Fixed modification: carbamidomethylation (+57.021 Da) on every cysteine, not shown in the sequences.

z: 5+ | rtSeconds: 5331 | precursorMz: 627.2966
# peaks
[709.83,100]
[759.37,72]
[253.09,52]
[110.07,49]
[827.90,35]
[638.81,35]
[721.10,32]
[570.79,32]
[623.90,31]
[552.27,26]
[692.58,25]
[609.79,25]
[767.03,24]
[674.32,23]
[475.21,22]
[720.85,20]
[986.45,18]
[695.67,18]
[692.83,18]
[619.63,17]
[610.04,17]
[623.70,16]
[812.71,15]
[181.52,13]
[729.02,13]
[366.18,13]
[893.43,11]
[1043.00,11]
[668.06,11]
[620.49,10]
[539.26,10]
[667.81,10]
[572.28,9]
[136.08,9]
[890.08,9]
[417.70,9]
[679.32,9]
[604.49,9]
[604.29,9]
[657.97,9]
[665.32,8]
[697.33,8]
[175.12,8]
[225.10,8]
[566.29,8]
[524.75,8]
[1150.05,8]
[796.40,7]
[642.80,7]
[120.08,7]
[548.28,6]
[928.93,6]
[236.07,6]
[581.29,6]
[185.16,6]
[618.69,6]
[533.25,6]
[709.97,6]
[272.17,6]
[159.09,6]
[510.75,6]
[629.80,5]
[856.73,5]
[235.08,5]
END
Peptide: DHLVTMHDVLDAMHVYDSTRDETYLR
Chance of being right: 0.99
Formula: C134H206N38O45S2 | Precursor mass error: +0.8 ppm | Explained intensity: 75% | Cleavages seen: 18 of 25 | Taxon: Toxoplasma gondii | Neutral mass: 3131.447 Da | Order taken from the database: Y16-D17, S18-R20, D21-L25
Ion assignments: 110.07: Imm-H, 136.08: Imm-Y, 175.12: y1, 225.10: a2, 235.08: b2-H2O, 253.09: b2, 366.18: b3, 417.70: b7++, 475.21: b8++, 524.75: b9++, 539.26: b14+++, 548.28: b5-H2O, 552.27: y13+++, 566.29: b5, 570.79: y9++, 572.28: b15+++, 581.29: b10++, 604.29: y25^5, 604.49: y25^5 isotope, 619.63: y15+++, 623.70: parent-H2O^5, 623.90: parent-NH3^5, 629.80: b11-H2O++, 638.81: b11++, 657.97: y16+++, 665.32: b12-H2O++, 674.32: b12++, 679.32: b6-H2O, 695.67: y17+++, 697.33: b6, 709.83: y11++, 759.37: y12++, 767.03: y19+++, 796.40: y6, 812.71: y20+++, 827.90: y13++, 890.08: y22+++, 893.43: y14++, 928.93: y15++, 986.45: y16++, 1043.00: y17++, 1150.05: y19++

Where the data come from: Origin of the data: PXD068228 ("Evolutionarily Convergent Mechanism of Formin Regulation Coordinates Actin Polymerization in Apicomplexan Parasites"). Species sampled: Toxoplasma gondii ME49. enzyme=trypsin. Spectra were acquired on Orbitrap Eclipse.